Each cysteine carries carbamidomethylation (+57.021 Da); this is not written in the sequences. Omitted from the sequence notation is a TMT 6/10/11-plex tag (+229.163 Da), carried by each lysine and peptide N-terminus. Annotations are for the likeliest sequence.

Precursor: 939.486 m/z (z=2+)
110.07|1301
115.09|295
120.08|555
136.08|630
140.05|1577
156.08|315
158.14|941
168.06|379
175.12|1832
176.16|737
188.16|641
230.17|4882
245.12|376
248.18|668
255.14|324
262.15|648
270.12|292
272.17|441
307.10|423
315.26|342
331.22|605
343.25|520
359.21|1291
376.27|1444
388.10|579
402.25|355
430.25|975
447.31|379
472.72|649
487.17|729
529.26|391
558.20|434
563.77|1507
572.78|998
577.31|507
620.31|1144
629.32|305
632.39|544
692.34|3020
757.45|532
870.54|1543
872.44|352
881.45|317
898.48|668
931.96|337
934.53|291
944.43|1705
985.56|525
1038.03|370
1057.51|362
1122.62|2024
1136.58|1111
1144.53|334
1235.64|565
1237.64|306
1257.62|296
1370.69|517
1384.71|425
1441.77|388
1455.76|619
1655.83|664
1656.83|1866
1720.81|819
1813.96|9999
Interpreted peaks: y1 +R (175.12) | y2 +S (262.15) | y8 (934.53) | b1 +E (359.21) | b2 +A (430.25) | b3 +F (577.31) | b4 +D (692.34) | b6 +HD (944.43) | b7 +I (1057.51) | b7²⁺ (529.26) | b8 +S (1144.53) | b8²⁺ (572.78) | b9 +L (1257.62) | b9²⁺ (629.32) | y2-NH3 (245.12) | y7-CH4SO (757.45) | y8-CH4SO (870.54) | y9-CH4SO (985.56) | y10-CH4SO (1122.62) | y11-CH4SO (1237.64) | y12-CH4SO (1384.71) | y13-CH4SO (1455.76) | b8-H2O²⁺ (563.77) | b9-H2O²⁺ (620.31) | a1 (331.22) | a2 (402.25) | Imm-H (110.07) | Imm-F (120.08) | intact tag (230.17)
Ranking:
#1 EAFDHDISLIVM[Oxidation]SR	almost certain
Mods: oxidation on M12 | Explained intensity: 49% | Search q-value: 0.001 | From protein: UspA domain-containing protein (NEMVEDRAFT_v1g197410, A7RI05) | Protein positions: 117-130 | Taxon: Nematostella vectensis | Measured neutral mass: 1876.957 Da

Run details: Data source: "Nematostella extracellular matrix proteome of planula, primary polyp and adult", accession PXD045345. The analysed material came from Nematostella vectensis. Experimental condition: material: decellularized mesoglea (extracellular matrix). The protease here was trypsin. MS/MS acquired on Q Exactive.